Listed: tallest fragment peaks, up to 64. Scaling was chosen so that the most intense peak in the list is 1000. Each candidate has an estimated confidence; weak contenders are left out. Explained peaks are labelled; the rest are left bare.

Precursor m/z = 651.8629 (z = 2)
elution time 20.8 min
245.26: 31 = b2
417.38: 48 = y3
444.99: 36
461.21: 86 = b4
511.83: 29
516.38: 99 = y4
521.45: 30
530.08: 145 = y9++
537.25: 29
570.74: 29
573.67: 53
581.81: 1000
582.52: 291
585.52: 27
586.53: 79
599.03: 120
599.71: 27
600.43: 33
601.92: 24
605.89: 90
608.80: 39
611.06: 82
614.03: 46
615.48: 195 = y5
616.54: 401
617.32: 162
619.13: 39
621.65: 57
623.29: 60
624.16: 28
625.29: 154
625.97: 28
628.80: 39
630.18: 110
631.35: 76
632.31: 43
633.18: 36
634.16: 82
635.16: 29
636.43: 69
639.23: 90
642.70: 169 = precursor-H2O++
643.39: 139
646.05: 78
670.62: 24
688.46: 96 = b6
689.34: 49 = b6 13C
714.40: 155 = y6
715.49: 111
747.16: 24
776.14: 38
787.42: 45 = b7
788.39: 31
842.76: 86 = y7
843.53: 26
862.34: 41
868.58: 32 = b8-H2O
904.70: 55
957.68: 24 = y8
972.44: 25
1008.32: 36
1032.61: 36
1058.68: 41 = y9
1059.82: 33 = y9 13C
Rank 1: MITDKVVVQNR
Confidence in the match: 99%
Molecular formula: C55H99N17O17S
Error: -1.0 ppm
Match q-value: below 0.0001
Observed mass: 1301.711 Da
Residues the ladder does not order: M1-I2, Q9-R11

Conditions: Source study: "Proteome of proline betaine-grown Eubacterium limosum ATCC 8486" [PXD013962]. Organism of origin: Eubacterium limosum. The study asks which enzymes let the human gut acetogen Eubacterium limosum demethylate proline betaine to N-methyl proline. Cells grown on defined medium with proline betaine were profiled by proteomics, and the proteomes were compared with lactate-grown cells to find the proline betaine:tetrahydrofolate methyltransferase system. Cleaved with trypsin. Mass spectrometer: Orbitrap Fusion. Fragment masses are of low resolution, good to about 0.5 m/z.